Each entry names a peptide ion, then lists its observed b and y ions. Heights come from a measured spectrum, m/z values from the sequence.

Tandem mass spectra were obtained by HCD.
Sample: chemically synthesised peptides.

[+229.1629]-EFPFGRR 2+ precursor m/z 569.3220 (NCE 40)
175.119 100.0 = y1
316.685 2.0 = y5++
331.220 24.0 = y2
359.213 51.0 = b1
390.219 3.0 = y6++
482.266 7.0 = b6++
506.281 48.0 = b2
603.334 7.0 = b3
632.363 6.0 = y5
750.402 11.0 = b4
779.431 9.0 = y6
807.424 13.0 = b5

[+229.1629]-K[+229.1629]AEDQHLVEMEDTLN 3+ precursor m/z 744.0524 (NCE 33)
133.061 23.0 = y1
246.145 11.0 = y2
294.218 2.0 = b1++
451.771 28.0 = b4++
515.800 19.0 = b5++
584.330 100.0 = b6++
587.428 9.0 = b1
640.872 78.0 = b7++
690.406 67.0 = b8++
754.927 57.0 = b9++
820.448 16.0 = b10++
884.969 11.0 = b11++
902.535 11.0 = b4
942.482 24.0 = b12++
993.006 7.0 = b13++
1030.593 5.0 = b5

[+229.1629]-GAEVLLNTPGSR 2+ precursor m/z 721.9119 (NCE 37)
175.119 85.0 = y1
262.151 5.0 = y2
287.192 80.0 = b1
319.172 4.0 = y3
358.229 32.0 = b2
416.225 76.0 = y4
487.271 98.0 = b3
517.273 15.0 = y5
543.301 5.0 = y10++
586.340 91.0 = b4
631.316 14.0 = y6
699.424 100.0 = b5
744.400 20.0 = y7
812.508 45.0 = b6
857.484 19.0 = y8
926.551 34.0 = b7
956.552 21.0 = y9
1027.599 18.0 = b8
1085.595 14.0 = y10
1156.632 10.0 = y11

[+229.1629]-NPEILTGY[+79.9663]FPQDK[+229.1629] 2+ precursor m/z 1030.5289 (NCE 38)
344.213 99.0 = b1
376.276 100.0 = y1
441.266 6.0 = b2
491.303 22.0 = y2
570.308 62.0 = b3
619.361 6.0 = y3
683.393 35.0 = b4
716.414 67.0 = y4
796.477 26.0 = b5
863.482 22.0 = y5
897.524 11.0 = b6
954.546 9.0 = b7
1163.534 14.0 = y7
1197.575 6.0 = b8
1264.581 13.0 = y8
1344.644 4.0 = b9
1377.665 6.0 = y9
1490.749 4.0 = y10
1716.845 5.0 = y12

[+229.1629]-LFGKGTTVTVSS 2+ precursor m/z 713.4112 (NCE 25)
193.082 31.1 = y2
292.150 11.1 = y3
393.198 25.6 = y4
467.782 6.7 = b7++
492.266 8.9 = y5
517.316 28.9 = b8++
567.840 56.7 = b9++
617.374 100.0 = b10++
660.890 63.3 = b11++
675.439 22.2 = b4
732.461 4.4 = b5
833.508 15.6 = b6
934.556 20.0 = b7
1033.624 72.2 = b8
1134.672 21.1 = b9
1233.740 11.1 = b10

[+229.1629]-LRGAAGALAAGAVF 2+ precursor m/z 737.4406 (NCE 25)
166.086 2.0 = y1
265.155 9.0 = y2
464.250 1.0 = y5
470.301 2.0 = b8++
505.819 7.0 = b9++
541.338 13.0 = b10++
569.848 30.0 = b11++
605.367 100.0 = b12++
654.901 97.0 = b13++
939.594 2.0 = b8
1010.631 3.0 = b9
1081.668 2.0 = b10
1138.689 1.0 = b11
1209.727 4.0 = b12

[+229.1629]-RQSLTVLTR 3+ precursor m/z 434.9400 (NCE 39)
175.119 100.0 = y1
193.639 20.5 = b1++
257.669 8.2 = b2++
276.167 20.5 = y2
301.185 19.2 = b3++
357.727 9.6 = b4++
386.271 9.6 = b1
389.251 60.3 = y3
408.250 65.8 = b5++
457.785 63.0 = b6++
488.319 49.3 = y4
514.330 23.3 = b2
564.851 9.6 = b8++
589.367 69.9 = y5
601.362 2.7 = b3
702.451 9.6 = y6
714.446 2.7 = b4
789.483 9.6 = y7
815.494 9.6 = b5
914.562 8.2 = b6
917.541 5.5 = y8

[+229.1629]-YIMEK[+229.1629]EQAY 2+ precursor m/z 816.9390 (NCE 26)
393.234 25.0 = b1
506.318 20.0 = b2
562.333 12.0 = b5++
626.854 36.0 = b6++
637.358 9.0 = b3
690.883 83.0 = b7++
726.402 100.0 = b8++
766.401 15.0 = b4
867.477 17.0 = y5
996.520 12.0 = y6
1123.659 3.0 = b5
1127.560 28.0 = y7
1240.645 28.0 = y8

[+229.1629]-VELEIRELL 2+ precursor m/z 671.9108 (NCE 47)
132.102 9.0 = y1
245.186 5.0 = y2
329.239 36.0 = b1
458.281 83.0 = b2
485.300 10.0 = b6++
530.330 33.0 = y4
549.821 4.0 = b7++
571.365 53.0 = b3
643.414 33.0 = y5
700.408 100.0 = b4
772.456 9.0 = y6
813.492 12.0 = b5
885.540 10.0 = y7
1014.583 6.0 = y8

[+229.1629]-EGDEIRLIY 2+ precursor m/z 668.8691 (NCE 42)
182.081 5.0 = y1
295.165 4.0 = y2
359.213 17.0 = b1
416.234 6.0 = b2
465.248 48.0 = b6++
521.790 9.0 = b7++
531.261 86.0 = b3
564.350 16.0 = y4
578.332 4.0 = b8++
660.304 100.0 = b4
677.434 29.0 = y5
773.388 21.0 = b5
806.477 22.0 = y6
921.504 2.0 = y7
978.525 13.0 = y8

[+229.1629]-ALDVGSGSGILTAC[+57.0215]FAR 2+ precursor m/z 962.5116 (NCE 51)
175.119 40.0 = y1
246.156 7.0 = y2
301.207 74.0 = b1
393.224 4.0 = y3
414.291 22.0 = b2
529.318 100.0 = b3
553.255 3.0 = y4
624.292 3.0 = y5
628.387 14.0 = b4
685.408 15.0 = b5
772.440 6.0 = b6
829.462 6.0 = b7
916.494 7.0 = b8
973.515 11.0 = b9

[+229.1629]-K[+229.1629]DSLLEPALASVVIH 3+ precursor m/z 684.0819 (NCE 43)
156.077 100.0 = y1
269.161 17.0 = y2
294.218 2.0 = b1++
351.731 25.0 = b2++
368.229 3.0 = y3
395.247 14.0 = b3++
451.789 23.0 = b4++
508.331 30.0 = b5++
572.853 93.0 = b6++
587.428 3.0 = b1
621.379 42.0 = b7++
656.897 90.0 = b8++
702.455 7.0 = b2
713.440 22.0 = b9++
748.958 9.0 = b10++
789.487 4.0 = b3
792.474 2.0 = b11++
902.571 7.0 = b4
1015.655 8.0 = b5
1144.698 18.0 = b6
1312.788 2.0 = b8